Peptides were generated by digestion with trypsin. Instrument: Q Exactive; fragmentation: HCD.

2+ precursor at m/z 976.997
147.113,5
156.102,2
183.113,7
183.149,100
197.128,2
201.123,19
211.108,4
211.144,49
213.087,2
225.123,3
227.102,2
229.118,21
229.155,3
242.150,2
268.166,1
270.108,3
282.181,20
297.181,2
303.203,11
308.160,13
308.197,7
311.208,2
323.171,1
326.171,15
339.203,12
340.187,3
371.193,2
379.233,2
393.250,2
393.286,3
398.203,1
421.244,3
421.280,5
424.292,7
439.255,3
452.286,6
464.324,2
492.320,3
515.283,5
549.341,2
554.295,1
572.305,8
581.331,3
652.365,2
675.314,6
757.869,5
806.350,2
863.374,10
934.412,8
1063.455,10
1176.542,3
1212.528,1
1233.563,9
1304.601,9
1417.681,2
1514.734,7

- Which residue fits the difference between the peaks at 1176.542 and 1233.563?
  The spacing of 57.021 matches glycine (G), whose residue mass is 57.021.

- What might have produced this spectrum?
  EVPLPIAGIEAGMCGPDGVK
P(correct): 0.99

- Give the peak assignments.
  {"147.113": "y1", "303.203": "y3", "515.283": "y5", "572.305": "y6", "675.314": "y7", "806.350": "y8", "863.374": "y9", "934.412": "y10", "1063.455": "y11", "1176.542": "y12", "1233.563": "y13", "1304.601": "y14", "1417.681": "y15", "1514.734": "y16", "757.869": "y16++", "229.118": "b2", "326.171": "b3", "439.255": "b4", "229.155": "y2-NH3", "554.295": "y6-H2O", "211.108": "b2-H2O", "308.160": "b3-H2O", "421.244": "b4-H2O", "201.123": "a2", "183.149": "internal PL-CO", "197.128": "internal VP", "211.144": "internal PL", "213.087": "internal PD", "242.150": "internal IAG", "270.108": "internal GPD", "282.181": "internal PIA", "308.197": "internal PLP", "339.203": "internal PIAG", "371.193": "internal AGIE", "421.280": "internal PLPI", "452.286": "internal PIAGI", "492.320": "internal PLPIA", "549.341": "internal PLPIAG", "581.331": "internal PIAGIE"}

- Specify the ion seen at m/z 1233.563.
  m/z 1233.563 = y13; the last 13 residues (GIEAGMCGPDGVK), charge 1+.